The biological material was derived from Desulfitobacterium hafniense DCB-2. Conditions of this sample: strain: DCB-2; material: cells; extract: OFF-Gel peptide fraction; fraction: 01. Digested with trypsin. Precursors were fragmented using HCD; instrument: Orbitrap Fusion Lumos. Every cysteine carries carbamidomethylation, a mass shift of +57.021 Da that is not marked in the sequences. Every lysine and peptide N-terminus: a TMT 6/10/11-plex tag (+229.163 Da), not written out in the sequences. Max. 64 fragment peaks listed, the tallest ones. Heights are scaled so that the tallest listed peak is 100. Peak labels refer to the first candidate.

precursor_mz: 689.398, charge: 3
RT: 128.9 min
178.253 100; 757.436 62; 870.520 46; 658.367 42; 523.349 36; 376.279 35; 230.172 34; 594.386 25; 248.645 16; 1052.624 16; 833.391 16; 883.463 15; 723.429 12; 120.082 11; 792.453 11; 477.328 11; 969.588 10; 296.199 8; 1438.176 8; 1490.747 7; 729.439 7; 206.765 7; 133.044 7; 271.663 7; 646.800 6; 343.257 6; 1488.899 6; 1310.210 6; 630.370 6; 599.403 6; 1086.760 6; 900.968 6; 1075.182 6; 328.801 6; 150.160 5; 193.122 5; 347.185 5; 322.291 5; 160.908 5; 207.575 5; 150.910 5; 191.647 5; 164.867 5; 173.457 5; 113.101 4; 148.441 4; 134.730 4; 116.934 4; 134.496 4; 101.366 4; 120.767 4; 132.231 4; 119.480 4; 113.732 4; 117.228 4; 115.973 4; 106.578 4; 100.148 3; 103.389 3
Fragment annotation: 376.279 y1 +K | 523.349 y2 +F | 594.386 y3 +A | 723.429 y4 +E | 883.463 y5 +C | 343.257 b1 +L | 658.367 b4 +GEE | 757.436 b5 +V | 870.520 b6 +L | 969.588 b7 +V | 1052.624 b8-H2O | 630.370 a4 | 729.439 a5 | 120.082 immonium F | 133.044 immonium C(cam) | 230.172 intact tag
Match: LGEEVLVTLCEAFK (prob. 0.99)
Modified residues: only the fixed ones | Theoretical neutral mass: 2065.1535 Da | Bonds covered: 10 of 13 | From protein: Transcriptional regulator, MerR family (Dhaf_1083, B8FZR9) | Position in protein: 169-182 | Neutral mass: 2065.172 Da | Order not fixed by the main ion series: G2-E4, T8-L9